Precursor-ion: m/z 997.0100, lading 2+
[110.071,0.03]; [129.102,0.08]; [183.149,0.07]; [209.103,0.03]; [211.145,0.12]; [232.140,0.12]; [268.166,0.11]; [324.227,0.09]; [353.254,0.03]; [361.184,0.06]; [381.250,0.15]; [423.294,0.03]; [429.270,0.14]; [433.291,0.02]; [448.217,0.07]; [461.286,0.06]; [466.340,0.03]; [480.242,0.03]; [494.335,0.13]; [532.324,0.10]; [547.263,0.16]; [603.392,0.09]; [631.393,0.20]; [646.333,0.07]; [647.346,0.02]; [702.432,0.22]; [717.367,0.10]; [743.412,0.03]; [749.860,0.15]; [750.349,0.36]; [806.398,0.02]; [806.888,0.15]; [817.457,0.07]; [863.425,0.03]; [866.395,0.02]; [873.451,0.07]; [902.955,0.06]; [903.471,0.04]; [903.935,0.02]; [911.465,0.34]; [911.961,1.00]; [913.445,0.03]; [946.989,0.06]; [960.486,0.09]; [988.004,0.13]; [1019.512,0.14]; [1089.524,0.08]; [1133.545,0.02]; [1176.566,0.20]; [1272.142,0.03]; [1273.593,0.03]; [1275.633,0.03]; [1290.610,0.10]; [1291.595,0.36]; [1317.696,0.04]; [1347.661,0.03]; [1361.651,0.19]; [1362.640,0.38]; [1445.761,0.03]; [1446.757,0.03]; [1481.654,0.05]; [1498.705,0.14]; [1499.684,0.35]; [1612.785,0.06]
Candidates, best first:
#1 VAPLLHAN[+0.9840]SESGVAVWEGR (very high)
PTMs: deamidation on N8; Elemental formula: C88H137N25O28; Monoisotopic mass: 1992.0065 Da; Mass error: -0.5 ppm; Explained intensity: 73%; Backbone bonds with an ion: 15 of 18; Protein's organism: Homo sapiens; Measured neutral mass: 1992.005 Da
Peaks accounted for: [(110.071, "Imm-H"), (183.149, "internal PL-CO"), (209.103, "internal HA"), (211.145, "internal PL"), (232.140, "y2"), (268.166, "b3"), (324.227, "internal PLL"), (353.254, "a4"), (361.184, "y3"), (381.250, "b4"), (461.286, "internal PLLH"), (466.340, "a5"), (494.335, "b5"), (532.324, "internal PLLHA"), (547.263, "y4"), (631.393, "b6"), (646.333, "y5"), (702.432, "b7"), (717.367, "y6"), (750.349, "y14++"), (806.888, "y15++"), (817.457, "b8"), (863.425, "y16++"), (873.451, "y8"), (902.955, "y17-H2O++"), (911.961, "y17++"), (960.486, "y9"), (988.004, "precursor-H2O++"), (1089.524, "y10"), (1176.566, "y11"), (1273.593, "y12-H2O"), (1291.595, "y12"), (1362.640, "y13"), (1446.757, "b15"), (1499.684, "y14"), (1612.785, "y15")]

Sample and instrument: Organism of origin: Homo sapiens. Digestion: trypsin. The experiment used HCD for fragmentation.